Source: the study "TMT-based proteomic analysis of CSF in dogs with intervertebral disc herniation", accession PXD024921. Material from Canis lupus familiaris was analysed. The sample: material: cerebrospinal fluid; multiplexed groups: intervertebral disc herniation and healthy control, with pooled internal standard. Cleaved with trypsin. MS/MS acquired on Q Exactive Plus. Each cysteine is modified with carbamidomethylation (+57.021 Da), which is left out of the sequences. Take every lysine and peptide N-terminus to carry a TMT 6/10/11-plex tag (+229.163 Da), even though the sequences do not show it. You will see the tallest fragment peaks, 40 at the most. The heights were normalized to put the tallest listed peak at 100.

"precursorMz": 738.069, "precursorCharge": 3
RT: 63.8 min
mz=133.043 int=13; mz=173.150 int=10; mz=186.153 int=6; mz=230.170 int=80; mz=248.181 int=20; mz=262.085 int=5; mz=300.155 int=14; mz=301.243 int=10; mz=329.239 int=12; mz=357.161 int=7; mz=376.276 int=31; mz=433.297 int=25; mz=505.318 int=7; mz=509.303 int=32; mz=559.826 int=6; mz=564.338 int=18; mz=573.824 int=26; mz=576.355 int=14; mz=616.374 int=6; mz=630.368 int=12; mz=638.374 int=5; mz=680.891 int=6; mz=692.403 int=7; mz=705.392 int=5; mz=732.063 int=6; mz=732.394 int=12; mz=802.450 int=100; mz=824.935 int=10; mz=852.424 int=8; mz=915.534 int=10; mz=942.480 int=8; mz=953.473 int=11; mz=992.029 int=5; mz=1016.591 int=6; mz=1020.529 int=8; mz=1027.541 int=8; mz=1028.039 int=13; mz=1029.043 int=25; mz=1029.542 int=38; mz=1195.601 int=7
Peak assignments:
133.043,Imm-C(cam)
230.170,intact tag
301.243,a1
329.239,b1
376.276,y1
433.297,y2
509.303,b5²⁺
564.338,y3
573.824,b6²⁺
630.368,b7²⁺
680.891,b8²⁺
692.403,y4
732.063,precursor-H2O³⁺
732.394,precursor-NH3³⁺
824.935,b10²⁺
852.424,y5
942.480,y12²⁺
953.473,y6
1195.601,y8
Peptide matches:
  VSEKDEITCQMGK (99%)
Modified residues: only the fixed ones
Molecular formula: C85[13C]12H165N20[15N]3O30S2
Intensity explained: 51%
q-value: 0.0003
Species: Canis lupus
Measured neutral mass: 2211.185 Da